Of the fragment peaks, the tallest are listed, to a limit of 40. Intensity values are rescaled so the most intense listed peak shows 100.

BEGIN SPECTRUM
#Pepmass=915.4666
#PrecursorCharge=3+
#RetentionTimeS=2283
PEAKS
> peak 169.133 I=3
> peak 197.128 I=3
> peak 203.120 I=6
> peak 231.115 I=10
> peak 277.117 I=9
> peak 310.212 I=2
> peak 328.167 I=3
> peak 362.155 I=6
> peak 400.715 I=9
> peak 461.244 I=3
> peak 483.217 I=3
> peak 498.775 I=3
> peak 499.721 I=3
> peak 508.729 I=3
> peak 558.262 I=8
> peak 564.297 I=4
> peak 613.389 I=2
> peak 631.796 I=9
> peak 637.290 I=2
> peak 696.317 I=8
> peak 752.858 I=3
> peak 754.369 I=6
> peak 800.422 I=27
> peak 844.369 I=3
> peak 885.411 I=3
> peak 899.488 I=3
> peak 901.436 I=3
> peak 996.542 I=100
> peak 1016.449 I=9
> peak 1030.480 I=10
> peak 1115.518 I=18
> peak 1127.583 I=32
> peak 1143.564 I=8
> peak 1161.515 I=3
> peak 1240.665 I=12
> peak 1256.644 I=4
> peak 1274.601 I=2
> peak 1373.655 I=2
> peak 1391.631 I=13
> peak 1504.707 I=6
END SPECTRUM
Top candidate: MVMPGDNVTAVFELIMPVPLETGQR (prob. 99%)
Modified residues: none
Chemical formula: C121H198N30O36S3
Backbone bonds with an ion: 12 of 24
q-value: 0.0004
Precursor neutral mass: 2743.378 Da
Peak labels: 461.244 -> y4, 800.422 -> y7, 400.715 -> y7++, 899.488 -> y8, 996.542 -> y9, 498.775 -> y9++, 1127.583 -> y10, 564.297 -> y10++, 1240.665 -> y11, 231.115 -> b2, 362.155 -> b3, 844.369 -> b8, 1016.449 -> b10, 1115.518 -> b11, 1391.631 -> b13, 1504.707 -> b14, 203.120 -> a2, 169.133 -> int(PV-CO), 197.128 -> int(PV), 277.117 -> int(FE), 310.212 -> int(VPL), 328.167 -> int(VMP), 483.217 -> int(PGDNV)

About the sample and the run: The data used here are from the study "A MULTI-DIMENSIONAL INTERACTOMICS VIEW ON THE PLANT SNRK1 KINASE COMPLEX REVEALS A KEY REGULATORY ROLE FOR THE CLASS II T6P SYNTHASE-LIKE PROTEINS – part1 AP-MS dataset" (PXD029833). Organism: Arabidopsis thaliana. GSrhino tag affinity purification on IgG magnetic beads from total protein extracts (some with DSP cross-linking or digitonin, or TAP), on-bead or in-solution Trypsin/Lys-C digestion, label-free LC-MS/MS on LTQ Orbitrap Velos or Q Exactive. Protein digestion was performed with trypsin.